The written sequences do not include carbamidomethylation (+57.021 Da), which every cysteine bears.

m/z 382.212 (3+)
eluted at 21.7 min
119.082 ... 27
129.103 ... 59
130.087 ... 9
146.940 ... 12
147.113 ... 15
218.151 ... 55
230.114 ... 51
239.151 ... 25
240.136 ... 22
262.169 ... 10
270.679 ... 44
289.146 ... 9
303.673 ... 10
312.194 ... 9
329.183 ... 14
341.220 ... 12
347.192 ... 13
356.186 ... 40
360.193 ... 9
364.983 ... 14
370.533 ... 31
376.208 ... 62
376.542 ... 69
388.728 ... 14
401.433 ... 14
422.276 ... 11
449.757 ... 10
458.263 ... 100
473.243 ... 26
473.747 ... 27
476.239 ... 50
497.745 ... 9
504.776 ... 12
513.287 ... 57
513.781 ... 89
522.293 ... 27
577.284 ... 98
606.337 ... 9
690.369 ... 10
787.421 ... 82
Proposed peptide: TQKPLTEEAK
Probability: 99%
Elemental formula: C49H85N13O18 | Theoretical neutral mass: 1143.6136 Da | Measured neutral mass: 1143.614 Da | Stretches of unproven order: none
Peaks accounted for:
y1 147.113
y2 218.151
y3 347.192
y4 476.239
y5 577.284
y5++ 289.146
y6 690.369
y7 787.421
y8++ 458.263
y9++ 522.293
b2 230.114
y1-H2O 129.103
y1-NH3 130.087
y3-H2O 329.183
y9-H2O++ 513.287
y9-NH3++ 513.781
p-H2O+++ 376.208
p-NH3+++ 376.542
PLT internal 312.194

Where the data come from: The sample derives from Homo sapiens. Fragmentation by HCD.